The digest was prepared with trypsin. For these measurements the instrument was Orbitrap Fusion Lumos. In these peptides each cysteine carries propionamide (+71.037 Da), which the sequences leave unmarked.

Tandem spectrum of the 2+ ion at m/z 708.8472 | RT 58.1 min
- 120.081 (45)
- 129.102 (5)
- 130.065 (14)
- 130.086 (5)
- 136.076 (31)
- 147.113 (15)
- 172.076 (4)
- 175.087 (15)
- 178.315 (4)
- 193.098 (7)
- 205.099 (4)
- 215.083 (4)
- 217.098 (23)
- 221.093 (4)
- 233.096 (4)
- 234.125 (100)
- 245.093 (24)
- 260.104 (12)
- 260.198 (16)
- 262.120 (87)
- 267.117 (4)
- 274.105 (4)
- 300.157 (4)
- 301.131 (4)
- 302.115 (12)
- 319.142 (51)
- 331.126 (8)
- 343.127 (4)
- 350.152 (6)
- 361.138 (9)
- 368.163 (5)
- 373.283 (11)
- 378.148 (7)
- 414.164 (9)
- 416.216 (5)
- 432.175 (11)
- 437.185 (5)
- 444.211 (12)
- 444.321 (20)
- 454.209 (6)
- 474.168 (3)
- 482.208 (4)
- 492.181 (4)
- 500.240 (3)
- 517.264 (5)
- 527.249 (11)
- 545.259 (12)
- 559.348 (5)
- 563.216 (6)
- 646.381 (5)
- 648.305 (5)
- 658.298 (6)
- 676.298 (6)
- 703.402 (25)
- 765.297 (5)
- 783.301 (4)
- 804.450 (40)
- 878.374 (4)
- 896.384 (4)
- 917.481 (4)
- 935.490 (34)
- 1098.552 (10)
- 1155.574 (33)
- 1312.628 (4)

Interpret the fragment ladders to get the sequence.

The precursor has m/z 708.8472 and charge 2+, which gives a neutral mass of 1415.680 Da.

y series, C-terminal end first, starting from the mass of water plus a proton (19.018):
y1 147.113: +128.095 = K
y2 260.198: +113.085 = L/I
y3 373.283: +113.085 = L/I
y4 444.321: +71.038 = A
y5 559.348: +115.027 = D
y6 646.381: +87.033 = S
y7 703.402: +57.021 = G
y8 804.450: +101.048 = T
y9 935.490: +131.040 = M
y10 1098.552: +163.062 = Y
y11 1155.574: +57.022 = G
From the final y ion to the whole peptide (MH+): 261.11 = possibly F + N (order not shown)

Starting from a proton (1.007), the b series reads from the N-terminus:
b2 262.120: +261.113 = possibly F + N (order not shown)
b3 319.142: +57.022 = G
b4 482.208: +163.066 = Y

Result: (261.113 Da)GYMTGSDALLK, incomplete where a mass is shown. Leu and Ile weigh the same, so both are written L.

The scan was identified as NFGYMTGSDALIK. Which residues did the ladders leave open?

The gap of 261.113 is NF, calculated 261.111.
The whole peptide comes to 1415.676 Da, against 1415.680 measured.

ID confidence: near certain, 99%
Matched peaks: 234.125 -> a2, 262.120 -> b2, 319.142 -> b3, 120.081 -> immonium F, 804.450 -> y8, 935.490 -> y9, 1155.574 -> y11, 136.076 -> immonium Y, 703.402 -> y7, 245.093 -> b2-17, 444.321 -> y4, 260.198 -> y2, 147.113 -> y1, 302.115 -> b3-17, 373.283 -> y3, 1098.552 -> y10, 361.138 -> internal TGSD, 331.126 -> internal GSDA, 193.098 -> internal GY-28, 454.209 -> a4, 368.163 -> internal FGY, 130.086 -> y1-17, 129.102 -> y1-18, 646.381 -> y6, 559.348 -> y5, 917.481 -> y9-18, 274.105 -> internal SDA, 482.208 -> b4, 221.093 -> internal GY, 300.157 -> internal DAL, 233.096 -> internal MT, 205.099 -> internal FG, 301.131 -> b3-18